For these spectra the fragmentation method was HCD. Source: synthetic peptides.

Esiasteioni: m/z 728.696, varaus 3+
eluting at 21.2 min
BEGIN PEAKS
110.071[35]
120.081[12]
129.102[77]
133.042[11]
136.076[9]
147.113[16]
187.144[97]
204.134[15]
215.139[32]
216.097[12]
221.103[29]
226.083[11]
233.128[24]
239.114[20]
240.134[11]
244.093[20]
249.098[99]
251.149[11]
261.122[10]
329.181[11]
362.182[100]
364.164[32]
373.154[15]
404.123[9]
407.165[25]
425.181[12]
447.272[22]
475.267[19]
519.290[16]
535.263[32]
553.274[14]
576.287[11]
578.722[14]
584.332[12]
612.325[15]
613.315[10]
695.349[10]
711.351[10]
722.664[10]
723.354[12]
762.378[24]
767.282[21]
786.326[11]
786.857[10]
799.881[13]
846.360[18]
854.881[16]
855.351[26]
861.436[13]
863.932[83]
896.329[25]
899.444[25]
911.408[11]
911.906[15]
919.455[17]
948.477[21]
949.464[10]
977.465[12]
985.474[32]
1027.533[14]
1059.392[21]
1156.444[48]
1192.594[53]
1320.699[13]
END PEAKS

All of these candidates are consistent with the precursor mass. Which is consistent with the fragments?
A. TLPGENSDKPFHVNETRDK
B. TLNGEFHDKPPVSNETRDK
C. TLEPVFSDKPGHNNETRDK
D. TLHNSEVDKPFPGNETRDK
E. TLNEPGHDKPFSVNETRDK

E, i.e. TLNEPGHDKPFSVNETRDK. Tally of matched b and y ions: 6 for A, 7 for B, 5 for C, 6 for D and 11 for E.

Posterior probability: 99%
Fragment assignments:
147.113	y1
519.290	y4
762.378	y6
861.436	y7
948.477	y8
1192.594	y10
1320.699	y11
863.932	y15(2+)
985.474	y17(2+)
215.139	b2
329.181	b3
129.102	y1-H2O
919.455	y16-H2O(2+)
187.144	a2
407.165	int PGHD
535.263	int PGHDK
110.071	Imm-H
120.081	Imm-F